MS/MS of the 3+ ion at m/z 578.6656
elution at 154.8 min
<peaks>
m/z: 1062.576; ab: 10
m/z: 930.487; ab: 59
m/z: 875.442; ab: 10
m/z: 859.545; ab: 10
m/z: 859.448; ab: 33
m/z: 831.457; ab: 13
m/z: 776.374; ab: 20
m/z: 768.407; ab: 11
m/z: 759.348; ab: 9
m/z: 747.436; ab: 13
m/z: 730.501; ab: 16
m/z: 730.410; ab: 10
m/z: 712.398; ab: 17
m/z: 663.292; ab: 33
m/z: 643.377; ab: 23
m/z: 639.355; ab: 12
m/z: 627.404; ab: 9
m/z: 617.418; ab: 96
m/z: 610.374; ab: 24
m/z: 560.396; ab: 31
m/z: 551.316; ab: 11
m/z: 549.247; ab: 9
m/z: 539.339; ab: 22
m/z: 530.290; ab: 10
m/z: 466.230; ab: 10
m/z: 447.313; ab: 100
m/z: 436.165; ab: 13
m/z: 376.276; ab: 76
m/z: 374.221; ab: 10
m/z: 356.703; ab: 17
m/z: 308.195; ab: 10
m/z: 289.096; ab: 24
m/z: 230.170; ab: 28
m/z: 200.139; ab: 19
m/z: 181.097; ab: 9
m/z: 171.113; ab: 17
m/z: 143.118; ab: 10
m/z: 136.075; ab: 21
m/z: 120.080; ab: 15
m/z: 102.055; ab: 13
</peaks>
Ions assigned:
ion	m/z
imm E	102.055
imm F	120.080
int. IG-CO	143.118
int. IG	171.113
a2	200.139
intact tag	230.170
int. C[+57.0215]Q	289.096
y1	376.276
int. C[+57.0215]QF	436.165
y2	447.313
int. IC[+57.0215]QF	549.247
y3	560.396
y4	617.418
b5	663.292
y5	730.501
b6-NH3	759.348
b6	776.374
y6	859.545
b7	875.442
Assignment: NIC[+57.0215]QFLVEIGLAK[+229.1629]
ID confidence: high, 99%
Elemental formula: C76[13C]4H133N18[15N]O21S; Mass error: +0.1 ppm; Intensity explained: 61%; From protein: SUI1 domain-containing protein (EIF1, A0ABI7Z467); Taxon: Felis catus; Observed mass: 1732.975 Da; Stretches of unproven order: N1-F5

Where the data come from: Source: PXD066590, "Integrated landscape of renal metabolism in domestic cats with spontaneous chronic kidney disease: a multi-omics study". The biological material was derived from Felis catus. Proteins were digested with trypsin. Spectra from Orbitrap Fusion Lumos.